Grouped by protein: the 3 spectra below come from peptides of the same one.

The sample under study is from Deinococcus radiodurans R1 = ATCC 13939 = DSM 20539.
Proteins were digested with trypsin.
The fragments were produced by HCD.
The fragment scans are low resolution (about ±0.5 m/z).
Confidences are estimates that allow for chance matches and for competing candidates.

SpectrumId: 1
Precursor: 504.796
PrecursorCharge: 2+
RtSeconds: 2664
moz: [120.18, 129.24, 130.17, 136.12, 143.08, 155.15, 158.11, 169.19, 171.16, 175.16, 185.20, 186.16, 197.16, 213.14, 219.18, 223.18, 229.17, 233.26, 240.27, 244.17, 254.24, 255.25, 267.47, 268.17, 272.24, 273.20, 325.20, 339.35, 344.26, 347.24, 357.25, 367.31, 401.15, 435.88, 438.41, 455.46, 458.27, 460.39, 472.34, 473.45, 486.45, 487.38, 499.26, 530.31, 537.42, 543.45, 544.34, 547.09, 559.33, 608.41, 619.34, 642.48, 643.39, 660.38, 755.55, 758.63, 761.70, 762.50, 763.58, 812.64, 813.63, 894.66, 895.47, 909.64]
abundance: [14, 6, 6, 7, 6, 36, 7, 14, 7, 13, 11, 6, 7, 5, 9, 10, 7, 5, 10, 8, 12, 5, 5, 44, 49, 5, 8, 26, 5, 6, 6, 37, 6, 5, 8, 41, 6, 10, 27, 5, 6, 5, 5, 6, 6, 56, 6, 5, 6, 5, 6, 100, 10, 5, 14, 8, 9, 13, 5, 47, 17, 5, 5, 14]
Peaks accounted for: 175.16 y1, 272.24 y2, 472.34 y4, 543.45 y5, 642.48 y6, 755.55 y7, 812.64 y8, 909.64 y9, 455.46 y9^2, 197.16 b2, 254.24 b3, 367.31 b4, 537.42 b6, 608.41 b7, 158.11 y1-NH3, 169.19 a2, 339.35 a4, 438.41 a5, 473.45 y4+i, 544.34 y5+i, 643.39 y6+i, 813.63 y8+i
Best match: VPGIVAAEPR
Confidence: firm

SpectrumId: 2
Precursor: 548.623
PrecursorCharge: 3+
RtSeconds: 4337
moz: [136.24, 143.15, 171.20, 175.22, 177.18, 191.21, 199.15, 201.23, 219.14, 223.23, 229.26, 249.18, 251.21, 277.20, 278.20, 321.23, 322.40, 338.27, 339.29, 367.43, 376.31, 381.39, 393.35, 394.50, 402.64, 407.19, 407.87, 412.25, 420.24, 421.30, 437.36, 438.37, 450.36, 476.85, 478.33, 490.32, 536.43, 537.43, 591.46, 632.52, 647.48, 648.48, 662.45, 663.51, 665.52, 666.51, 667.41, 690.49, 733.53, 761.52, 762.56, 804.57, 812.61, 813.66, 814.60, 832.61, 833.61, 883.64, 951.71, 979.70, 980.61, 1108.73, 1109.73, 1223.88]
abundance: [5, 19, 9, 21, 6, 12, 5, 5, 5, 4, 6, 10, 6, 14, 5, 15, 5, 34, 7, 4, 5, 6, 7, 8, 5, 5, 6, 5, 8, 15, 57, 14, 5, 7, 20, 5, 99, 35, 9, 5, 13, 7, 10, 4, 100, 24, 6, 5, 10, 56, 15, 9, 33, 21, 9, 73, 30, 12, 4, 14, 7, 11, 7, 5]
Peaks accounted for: 175.22 y1, 338.27 y2, 437.36 y3, 536.43 y4, 665.52 y5, 812.61 y6, 883.64 y7, 1223.88 y11, 171.20 b2, 421.30 b4, 478.33 b5, 632.52 b7, 761.52 b8, 381.39 b8^2, 832.61 b9, 979.70 b10, 490.32 b10^2, 1108.73 b11, 321.23 y2-NH3, 420.24 y3-NH3, 647.48 y5-H2O, 407.87 b9-H2O^2, 143.15 a2, 393.35 a4, 450.36 a5, 136.24 Y immonium, 438.37 y3+i, 537.43 y4+i, 666.51 y5+i, 762.56 b8+i, 813.66 y6+i, 833.61 b9+i, 980.61 b10+i, 1109.73 b11+i
Best match: AVLHGPGEAFEVVYR
Confidence: firm

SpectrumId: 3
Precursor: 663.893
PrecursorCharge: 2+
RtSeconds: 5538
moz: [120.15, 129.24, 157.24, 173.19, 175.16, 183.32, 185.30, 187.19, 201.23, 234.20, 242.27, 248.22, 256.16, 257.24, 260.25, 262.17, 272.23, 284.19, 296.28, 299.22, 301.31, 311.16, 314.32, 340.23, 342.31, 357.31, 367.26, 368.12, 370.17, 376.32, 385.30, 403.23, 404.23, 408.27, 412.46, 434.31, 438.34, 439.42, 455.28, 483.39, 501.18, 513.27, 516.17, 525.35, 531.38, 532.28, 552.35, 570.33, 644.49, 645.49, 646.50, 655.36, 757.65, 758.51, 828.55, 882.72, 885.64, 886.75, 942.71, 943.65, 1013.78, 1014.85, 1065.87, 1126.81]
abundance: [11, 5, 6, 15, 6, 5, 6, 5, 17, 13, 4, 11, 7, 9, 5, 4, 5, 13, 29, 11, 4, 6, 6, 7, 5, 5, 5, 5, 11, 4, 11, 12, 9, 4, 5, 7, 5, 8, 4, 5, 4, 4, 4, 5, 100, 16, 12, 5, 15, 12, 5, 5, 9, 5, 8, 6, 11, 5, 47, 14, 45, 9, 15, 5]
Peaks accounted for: 248.22 y2, 434.31 y3, 531.38 y4, 644.49 y5, 757.65 y6, 828.55 y7, 885.64 y8, 942.71 y9, 1013.78 y10, 1126.81 y11, 201.23 b2, 314.32 b3, 385.30 b4, 570.33 b7, 129.24 y1-H2O, 183.32 b2-H2O, 296.28 b3-H2O, 367.26 b4-H2O, 552.35 b7-H2O, 173.19 a2, 357.31 a4, 532.28 y4+i, 758.51 y6+i, 886.75 y8+i, 943.65 y9+i, 1014.85 y10+i
Best match: LSIAGGAIIPWTK
Confidence: firm

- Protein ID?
  UvrABC system protein A (uvrA, Q46577).

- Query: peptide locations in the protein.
  LSIAGGAIIPWTK (305-317), AVLHGPGEAFEVVYR (355-369), VPGIVAAEPR (977-986).

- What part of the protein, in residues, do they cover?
  38 of the 1016 residues, or 4%.